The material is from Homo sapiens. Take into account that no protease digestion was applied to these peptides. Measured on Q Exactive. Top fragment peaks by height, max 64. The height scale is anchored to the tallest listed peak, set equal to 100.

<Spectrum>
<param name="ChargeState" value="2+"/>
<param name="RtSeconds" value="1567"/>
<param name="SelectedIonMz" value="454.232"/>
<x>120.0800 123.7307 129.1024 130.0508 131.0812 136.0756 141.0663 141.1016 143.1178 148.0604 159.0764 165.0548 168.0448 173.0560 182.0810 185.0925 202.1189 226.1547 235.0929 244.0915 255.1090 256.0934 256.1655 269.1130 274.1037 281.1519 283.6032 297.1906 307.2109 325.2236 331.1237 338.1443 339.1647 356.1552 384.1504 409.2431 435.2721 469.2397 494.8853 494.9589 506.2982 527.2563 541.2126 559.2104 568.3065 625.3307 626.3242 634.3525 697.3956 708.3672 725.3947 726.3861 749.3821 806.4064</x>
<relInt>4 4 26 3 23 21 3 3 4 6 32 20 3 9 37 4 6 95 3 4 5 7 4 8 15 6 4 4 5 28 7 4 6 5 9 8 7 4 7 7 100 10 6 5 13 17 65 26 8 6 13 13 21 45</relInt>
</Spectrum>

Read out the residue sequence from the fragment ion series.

Precursor neutral mass is 906.449 Da (m/z 454.232, charge state 2+).

The y ions, taken from the C-terminus, build up from water plus a proton (19.018):
y1 182.0810: +163.0632 = Y
y2 281.1519: +99.0709 = V
y3 409.2431: +128.0912 = K
y4 506.2982: +97.0551 = P
y 634.3525: +128.0543 = a gap that could be Q, or A + G
y 749.3821: +115.0296 = D
y 806.4064: +57.0243 = G
Gap from the last y ion to MH+: 101.05 = T

Here is the b series, read from the N-terminus and starting from a proton (1.007):
b2 159.0764: +158.0691 = a gap that could be A + S, or G + T
b3 274.1037: +115.0273 = D
b4 331.1237: +57.0200 = G
b 726.3861: +395.2624 = a stretch of undetermined residues
Subtracting water and the last b ion from MH+: 163.06 = Y

Given the precursor mass, the b ion at 331.1237 and the y ion at 506.2982 break bonds that are 71.04 apart: A

The matched sequence, TGDGAPKVY, has a theoretical mass of 906.445 Da.

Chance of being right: 99%
Peak annotations: 131.0812 (a2), 136.0756 (imm Y), 141.0663 (b2-H2O), 159.0764 (b2), 173.0560 (int GD), 182.0810 (y1), 226.1547 (int PK), 244.0915 (int DGA), 256.0934 (b3-H2O), 274.1037 (b3), 281.1519 (y2), 297.1906 (int APK), 325.2236 (int PKV), 331.1237 (b4), 384.1504 (b5-H2O), 409.2431 (y3), 506.2982 (y4), 634.3525 (y6), 708.3672 (b8-H2O), 726.3861 (b8), 749.3821 (y7), 806.4064 (y8)